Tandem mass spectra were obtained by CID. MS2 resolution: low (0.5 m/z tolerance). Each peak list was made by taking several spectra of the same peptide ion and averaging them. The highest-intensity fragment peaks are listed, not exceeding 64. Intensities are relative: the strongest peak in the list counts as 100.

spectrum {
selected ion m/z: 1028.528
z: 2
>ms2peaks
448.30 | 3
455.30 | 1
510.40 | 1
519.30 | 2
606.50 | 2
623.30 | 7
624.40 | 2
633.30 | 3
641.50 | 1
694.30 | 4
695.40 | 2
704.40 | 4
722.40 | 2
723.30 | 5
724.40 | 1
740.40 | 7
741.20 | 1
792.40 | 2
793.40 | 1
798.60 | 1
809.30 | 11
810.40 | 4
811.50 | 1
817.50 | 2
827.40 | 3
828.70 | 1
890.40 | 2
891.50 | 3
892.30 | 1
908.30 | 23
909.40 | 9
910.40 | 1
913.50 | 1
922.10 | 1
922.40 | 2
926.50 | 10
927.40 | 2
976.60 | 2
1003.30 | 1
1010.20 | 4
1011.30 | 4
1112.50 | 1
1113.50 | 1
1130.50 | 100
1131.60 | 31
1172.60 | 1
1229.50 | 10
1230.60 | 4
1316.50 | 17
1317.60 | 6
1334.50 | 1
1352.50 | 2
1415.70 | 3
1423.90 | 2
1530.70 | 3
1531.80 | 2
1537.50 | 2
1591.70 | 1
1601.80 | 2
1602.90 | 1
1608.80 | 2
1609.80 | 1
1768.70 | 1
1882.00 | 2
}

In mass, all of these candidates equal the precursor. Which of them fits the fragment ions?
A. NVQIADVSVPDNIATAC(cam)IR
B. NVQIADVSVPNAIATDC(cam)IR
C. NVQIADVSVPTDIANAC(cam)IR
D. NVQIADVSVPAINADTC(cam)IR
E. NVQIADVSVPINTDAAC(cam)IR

C - NVQIADVSVPTDIANAC(cam)IR.

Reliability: firm, 99%
Marked peaks: 448.30 is y3, 623.30 is b6-18, 633.30 is y5, 704.40 is y6, 722.40 is b7-18, 723.30 is b7-17, 724.40 is b7-17 13C, 740.40 is b7, 809.30 is b8-18, 817.50 is y7, 827.40 is b8, 908.30 is b9-18, 926.50 is b9, 927.40 is b9 13C, 1130.50 is y10, 1131.60 is y10 13C, 1229.50 is y11, 1230.60 is y11 13C, 1316.50 is y12, 1317.60 is y12 13C, 1415.70 is y13, 1530.70 is y14, 1531.80 is y14 13C, 1608.80 is b16, 1609.80 is b16 13C